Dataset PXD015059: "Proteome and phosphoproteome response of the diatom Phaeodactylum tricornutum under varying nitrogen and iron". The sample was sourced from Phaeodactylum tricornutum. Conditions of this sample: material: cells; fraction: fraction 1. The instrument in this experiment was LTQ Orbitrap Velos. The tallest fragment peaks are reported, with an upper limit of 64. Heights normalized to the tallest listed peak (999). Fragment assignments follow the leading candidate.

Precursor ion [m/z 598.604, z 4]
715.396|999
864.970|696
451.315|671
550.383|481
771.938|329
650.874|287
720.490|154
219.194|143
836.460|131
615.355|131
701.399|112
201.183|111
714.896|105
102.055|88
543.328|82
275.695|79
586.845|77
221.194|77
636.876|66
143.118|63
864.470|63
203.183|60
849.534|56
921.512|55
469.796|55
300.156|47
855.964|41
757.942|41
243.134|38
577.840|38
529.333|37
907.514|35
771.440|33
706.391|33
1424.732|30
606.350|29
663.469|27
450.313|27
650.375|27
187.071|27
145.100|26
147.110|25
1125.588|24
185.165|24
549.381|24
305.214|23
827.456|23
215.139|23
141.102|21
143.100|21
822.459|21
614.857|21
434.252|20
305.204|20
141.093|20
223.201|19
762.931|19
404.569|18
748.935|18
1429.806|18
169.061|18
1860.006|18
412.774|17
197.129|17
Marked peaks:
451.32 → y1
550.38 → y2
275.70 → y2++
663.47 → y3
720.49 → y4
849.53 → y5
412.77 → b2++
469.80 → b3++
543.33 → b4++
586.85 → b5++
615.36 → b6++
650.87 → b7++
715.40 → b8++
771.94 → b9++
836.46 → b10++
864.97 → b11++
921.51 → b12++
577.84 → b5-H2O++
606.35 → b6-H2O++
706.39 → b8-H2O++
762.93 → b9-H2O++
827.46 → b10-H2O++
855.96 → b11-H2O++
169.06 → internal EG-H2O
187.07 → internal EG
215.14 → internal EL-CO
243.13 → internal EL
300.16 → internal LEG
102.06 → immonium E
305.21 → cleaved tag
Rank 1: [+304.2054]-SK[+304.2054]NFSGAELEGLVK[+304.2054]
Confidence: 0.99
Mods: an iTRAQ 8-plex tag on the N-terminus, an iTRAQ 8-plex tag on K2 and an iTRAQ 8-plex tag on K14; Chemical formula: C86[13C]21H179N26[15N]3O31; Calculated monoisotopic mass: 2390.3937 Da; Share of listed intensity explained: 77%; Neutral mass: 2390.387 Da; Residues whose order the peaks leave open: S1-K2